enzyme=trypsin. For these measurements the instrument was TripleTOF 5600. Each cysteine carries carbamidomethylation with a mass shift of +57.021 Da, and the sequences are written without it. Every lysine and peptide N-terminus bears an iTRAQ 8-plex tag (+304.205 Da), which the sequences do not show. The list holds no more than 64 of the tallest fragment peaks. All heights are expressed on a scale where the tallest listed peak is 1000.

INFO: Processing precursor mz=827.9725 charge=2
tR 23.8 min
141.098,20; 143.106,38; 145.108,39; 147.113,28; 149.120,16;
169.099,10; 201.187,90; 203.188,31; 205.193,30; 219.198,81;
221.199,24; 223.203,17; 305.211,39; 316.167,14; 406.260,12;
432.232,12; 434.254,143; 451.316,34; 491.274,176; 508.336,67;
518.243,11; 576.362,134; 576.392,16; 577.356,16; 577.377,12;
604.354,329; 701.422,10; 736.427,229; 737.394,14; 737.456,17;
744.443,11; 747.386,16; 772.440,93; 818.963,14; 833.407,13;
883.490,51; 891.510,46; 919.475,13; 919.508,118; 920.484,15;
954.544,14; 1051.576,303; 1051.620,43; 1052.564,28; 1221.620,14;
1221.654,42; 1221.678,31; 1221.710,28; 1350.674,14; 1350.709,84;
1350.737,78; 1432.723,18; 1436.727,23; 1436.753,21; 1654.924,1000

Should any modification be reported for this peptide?
No, nothing to report.

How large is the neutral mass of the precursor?
Evaluating 2 × (m/z − 1.00728) gives 1653.930 Da.

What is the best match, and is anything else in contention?
EGLPAFPMGK
Probability: 99%
Lower-ranked matches: -

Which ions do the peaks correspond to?
y1 (451.316) | y2 (508.336) | y4 (736.427) | y5 (883.490) | y6 (954.544) | y7 (1051.576) | y9 (1221.710) | b1 (434.254) | b2 (491.274) | b3 (604.354) | b4 (701.422) | b5 (772.440) | b6 (919.508) | a1 (406.260) | a3 (576.362) | p-18(2+) (818.963) | p (1654.924) | tag ion (305.211)

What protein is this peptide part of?
Ketol-acid reductoisomerase, chloroplastic (Ahy_A08g039902, A0A445BXM8), residues 423 to 432 (other genes whose proteins hold it: 3).

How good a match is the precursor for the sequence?
Theoretical m/z 827.9760; mass error -4.2 ppm.